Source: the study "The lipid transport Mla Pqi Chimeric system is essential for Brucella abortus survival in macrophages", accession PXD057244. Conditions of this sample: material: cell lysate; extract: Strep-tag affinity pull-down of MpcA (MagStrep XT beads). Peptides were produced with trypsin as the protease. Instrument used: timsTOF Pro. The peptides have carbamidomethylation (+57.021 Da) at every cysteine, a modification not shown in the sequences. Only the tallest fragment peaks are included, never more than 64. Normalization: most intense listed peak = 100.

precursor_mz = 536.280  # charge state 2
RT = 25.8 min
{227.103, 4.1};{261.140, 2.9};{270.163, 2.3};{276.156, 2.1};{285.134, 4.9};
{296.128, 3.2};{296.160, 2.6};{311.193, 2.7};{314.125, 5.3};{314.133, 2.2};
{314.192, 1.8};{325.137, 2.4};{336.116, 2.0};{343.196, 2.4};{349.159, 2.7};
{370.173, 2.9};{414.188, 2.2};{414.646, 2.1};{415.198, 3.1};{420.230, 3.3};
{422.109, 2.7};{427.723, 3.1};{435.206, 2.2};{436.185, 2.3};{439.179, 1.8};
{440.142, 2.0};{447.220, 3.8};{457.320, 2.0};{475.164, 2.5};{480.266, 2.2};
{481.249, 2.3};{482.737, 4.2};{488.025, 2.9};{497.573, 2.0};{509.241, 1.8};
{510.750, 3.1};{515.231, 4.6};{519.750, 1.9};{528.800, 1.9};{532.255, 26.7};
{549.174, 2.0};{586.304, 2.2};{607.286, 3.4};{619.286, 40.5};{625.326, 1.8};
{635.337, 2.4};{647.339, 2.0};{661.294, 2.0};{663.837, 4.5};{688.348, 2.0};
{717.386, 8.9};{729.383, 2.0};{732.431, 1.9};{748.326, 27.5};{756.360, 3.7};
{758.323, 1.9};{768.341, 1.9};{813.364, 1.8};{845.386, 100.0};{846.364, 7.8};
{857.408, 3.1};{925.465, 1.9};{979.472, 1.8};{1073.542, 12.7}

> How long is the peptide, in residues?
9 residues in total.

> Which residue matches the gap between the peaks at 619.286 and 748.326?
Subtraction gives 129.040, which matches the residue mass of glutamate (E) (129.043).

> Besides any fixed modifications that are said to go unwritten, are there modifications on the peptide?
None to report.

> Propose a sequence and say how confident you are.
LLPESPMER
How sure: secure, 99%
Runners-up: none

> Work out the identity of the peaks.
  227.10 internal-PE
  314.13 internal-PES
  414.19 y_7-H2O²⁺
  435.21 y_3
  515.23 y_4-NH3
  532.26 y_4
  619.29 y_5
  748.33 y_6
  845.39 y_7